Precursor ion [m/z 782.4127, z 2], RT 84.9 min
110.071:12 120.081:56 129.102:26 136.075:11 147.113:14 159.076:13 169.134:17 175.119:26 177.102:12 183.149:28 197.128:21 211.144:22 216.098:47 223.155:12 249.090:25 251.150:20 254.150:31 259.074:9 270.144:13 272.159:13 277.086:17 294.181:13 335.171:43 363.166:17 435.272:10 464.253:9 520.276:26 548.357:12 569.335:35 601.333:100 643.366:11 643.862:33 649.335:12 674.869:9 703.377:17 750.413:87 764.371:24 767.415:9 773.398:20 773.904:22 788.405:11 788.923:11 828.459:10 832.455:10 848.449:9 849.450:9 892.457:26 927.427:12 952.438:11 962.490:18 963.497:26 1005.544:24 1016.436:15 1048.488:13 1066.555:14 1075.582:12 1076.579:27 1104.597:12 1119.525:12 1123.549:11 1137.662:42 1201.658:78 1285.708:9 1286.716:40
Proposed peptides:
1) SAGFPVIKDLM(ox)VDR, probability 99%
Mass error: -1.2 ppm; Matched intensity: 48%
Peak assignments:
120.081  Imm-F
159.076  b2
175.119  y1
216.098  b3
335.171  a4
363.166  b4
569.335  y10-CH4SO²⁺
601.333  y10²⁺
649.335  y5
674.869  y11²⁺
703.377  y12²⁺
750.413  prec-CH4SO²⁺
773.904  prec-NH3²⁺
828.459  y7-CH4SO
892.457  y7
1005.544  y8
1104.597  y9
1137.662  y10-CH4SO
1201.658  y10
Probable co-eluting peptide: M(ox)EPIINSQLPEFK (2+), giving y1 147.113, b2 277.086, y2 294.181, y4 520.276, y7 848.449, y8 962.490, y9 1075.582, y11 1285.708

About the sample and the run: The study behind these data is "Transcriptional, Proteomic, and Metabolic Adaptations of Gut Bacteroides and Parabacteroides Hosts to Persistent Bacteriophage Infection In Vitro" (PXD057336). Cleavage enzyme: trypsin. Instrument: Orbitrap Exploris 480; fragmentation: HCD.